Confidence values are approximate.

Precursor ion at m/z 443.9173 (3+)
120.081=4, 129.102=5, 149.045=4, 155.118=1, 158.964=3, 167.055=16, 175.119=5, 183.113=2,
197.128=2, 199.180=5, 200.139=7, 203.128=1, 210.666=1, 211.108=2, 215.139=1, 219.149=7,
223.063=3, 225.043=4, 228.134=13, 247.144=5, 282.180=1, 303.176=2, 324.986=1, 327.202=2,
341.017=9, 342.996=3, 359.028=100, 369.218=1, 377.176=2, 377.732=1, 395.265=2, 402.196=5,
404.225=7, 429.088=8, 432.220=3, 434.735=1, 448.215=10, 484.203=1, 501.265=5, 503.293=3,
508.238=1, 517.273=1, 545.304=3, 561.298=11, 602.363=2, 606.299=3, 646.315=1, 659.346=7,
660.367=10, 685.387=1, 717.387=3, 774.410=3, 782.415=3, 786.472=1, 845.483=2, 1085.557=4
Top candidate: LIEEKDVVGTAR (very likely)
PTMs: none
Chemical formula: C57H100N16O20
Monoisotopic mass: 1328.7300 Da
Precursor error: +0.1 ppm
Backbone bonds with an ion: 6 of 11
From protein: HTH arsR-type domain-containing protein (NVIE_012100, A0A060HIU8)
Residues: 195-206
Observed mass: 1328.730 Da
Order taken from the database: L1-E4, G9-A11
Assigned peaks:
ion	m/z
y4	404.23
a2	199.18
y1	175.12
y10-H2O	1085.56
y7	717.39
y5	503.29
y6	602.36
y8	845.48

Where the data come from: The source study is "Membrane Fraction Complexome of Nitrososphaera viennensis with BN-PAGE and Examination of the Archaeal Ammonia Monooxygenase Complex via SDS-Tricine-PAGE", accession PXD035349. The sample was sourced from Nitrososphaera viennensis EN76. Sample conditions: strain: EN76; material: membrane fraction; medium: freshwater medium with ammonium chloride and pyruvate; setting: continuous bioreactor culture; extract: n-dodecyl-beta-D-maltoside solubilised membrane proteins, gel bands. Enzyme: trypsin. Recorded on Q Exactive HF. Note that fragments of known charge are reported as if singly charged.